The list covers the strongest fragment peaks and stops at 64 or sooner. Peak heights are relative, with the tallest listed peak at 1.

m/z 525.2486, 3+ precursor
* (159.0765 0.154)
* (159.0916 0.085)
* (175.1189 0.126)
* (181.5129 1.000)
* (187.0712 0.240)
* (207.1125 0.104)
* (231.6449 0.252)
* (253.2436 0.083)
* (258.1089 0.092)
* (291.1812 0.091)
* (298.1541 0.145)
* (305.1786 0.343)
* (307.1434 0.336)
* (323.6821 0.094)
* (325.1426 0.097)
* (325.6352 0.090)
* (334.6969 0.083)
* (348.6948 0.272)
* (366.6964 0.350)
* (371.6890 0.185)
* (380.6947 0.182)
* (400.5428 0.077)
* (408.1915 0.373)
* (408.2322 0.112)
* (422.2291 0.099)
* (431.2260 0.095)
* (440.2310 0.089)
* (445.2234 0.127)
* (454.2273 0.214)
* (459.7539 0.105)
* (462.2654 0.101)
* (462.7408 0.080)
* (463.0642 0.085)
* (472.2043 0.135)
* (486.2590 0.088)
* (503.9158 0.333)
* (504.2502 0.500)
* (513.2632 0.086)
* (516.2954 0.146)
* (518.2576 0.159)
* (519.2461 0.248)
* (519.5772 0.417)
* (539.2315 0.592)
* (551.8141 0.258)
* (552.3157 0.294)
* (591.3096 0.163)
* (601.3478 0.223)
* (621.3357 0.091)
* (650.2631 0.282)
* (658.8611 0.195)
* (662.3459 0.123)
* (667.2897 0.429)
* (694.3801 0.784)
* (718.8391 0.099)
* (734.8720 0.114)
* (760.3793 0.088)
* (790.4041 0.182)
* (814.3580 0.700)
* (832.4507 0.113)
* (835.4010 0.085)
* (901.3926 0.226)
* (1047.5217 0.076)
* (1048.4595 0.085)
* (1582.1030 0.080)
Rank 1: HKLM(ox)FSFQMTC(cam)K
Assignment confidence: almost certain
Other possibilities: none in contention
Elemental formula: C69H108N18O18S3
Intensity explained: 43%
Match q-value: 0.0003
Residues whose order the peaks leave open: K2-M4, C11-K12
Peak labels: y2 (307.1434) | y3 (408.1915) | y4 (539.2315) | y5 (667.2897) | y6 (814.3580) | y7 (901.3926) | y8 (1048.4595) | y11(2+) (718.8391) | b6 (760.3793) | b6(2+) (380.6947) | b7(2+) (454.2273) | b8(2+) (518.2576) | y5-NH3 (650.2631) | y5-H2O(2+) (325.1426) | y5-NH3(2+) (325.6352) | b6-H2O(2+) (371.6890) | b7-H2O(2+) (445.2234) | prec-CH4SO(3+) (503.9158) | prec-H2O(3+) (519.2461) | prec-NH3(3+) (519.5772) | prec-CH4SO(3+) isotope (504.2502)

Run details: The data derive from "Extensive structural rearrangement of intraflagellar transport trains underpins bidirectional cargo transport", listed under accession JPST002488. Sample origin: Chlamydomonas reinhardtii. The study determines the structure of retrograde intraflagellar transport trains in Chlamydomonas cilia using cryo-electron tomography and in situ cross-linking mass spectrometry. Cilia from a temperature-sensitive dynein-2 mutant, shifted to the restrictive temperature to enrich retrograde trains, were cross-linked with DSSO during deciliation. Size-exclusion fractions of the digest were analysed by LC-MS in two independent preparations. The sample: strain: CC-4422 (dhc1b-3, mt+); genotype: dhc1b-3 temperature-sensitive dynein-2 heavy chain mutant; material: cilia; treatment: 34 °C for 10 hours, in situ DSSO cross-linking; medium: Tris-acetate-phosphate (TAP); extract: DSSO cross-linked peptides, size exclusion chromatography fraction; fraction: SEC B12. Enzyme used for proteolysis: trypsin. Source instrument: Orbitrap Eclipse.